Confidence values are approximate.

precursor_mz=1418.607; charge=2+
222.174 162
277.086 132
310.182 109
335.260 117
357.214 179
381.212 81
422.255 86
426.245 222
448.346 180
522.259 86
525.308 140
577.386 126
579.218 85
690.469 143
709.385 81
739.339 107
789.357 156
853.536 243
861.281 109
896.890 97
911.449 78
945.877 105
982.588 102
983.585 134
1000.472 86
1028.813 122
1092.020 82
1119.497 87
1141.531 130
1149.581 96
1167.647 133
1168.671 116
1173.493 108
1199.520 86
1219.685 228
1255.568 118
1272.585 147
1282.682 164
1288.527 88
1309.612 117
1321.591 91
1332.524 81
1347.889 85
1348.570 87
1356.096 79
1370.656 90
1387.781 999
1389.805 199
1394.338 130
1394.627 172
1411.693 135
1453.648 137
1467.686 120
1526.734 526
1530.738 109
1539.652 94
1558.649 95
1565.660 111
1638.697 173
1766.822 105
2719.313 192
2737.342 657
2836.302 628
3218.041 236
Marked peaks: y(4) 357.214; y(6) 525.308; y(8) 789.357; y(12) 1141.531; y(14) 1309.612; y(16) 1453.648
Top candidate: S[Phospho]TSPSDSLPC[Carbamidomethyl]SLAGSPAPSPAPS[Phospho]PAPAGL (outside chance); or STSPSDS[Phospho]LPC[Carbamidomethyl]SLAGSPAPSPAPS[Phospho]PAPAGL (outside chance); or STSPSDSLPC[Carbamidomethyl]SLAGS[Phospho]PAPSPAPS[Phospho]PAPAGL (outside chance); or STS[Phospho]PSDSLPC[Carbamidomethyl]SLAGSPAPSPAPS[Phospho]PAPAGL (outside chance)
Same sequence; the site is what is uncertain.

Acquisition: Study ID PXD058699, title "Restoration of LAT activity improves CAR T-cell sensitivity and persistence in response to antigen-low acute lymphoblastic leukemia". Taxon: Homo sapiens. Digestion: trypsin. Instrument used: Q Exactive HF-X. These are deconvoluted peaks, so an ion of higher charge, the precursor included, can appear at its 1+ m/z.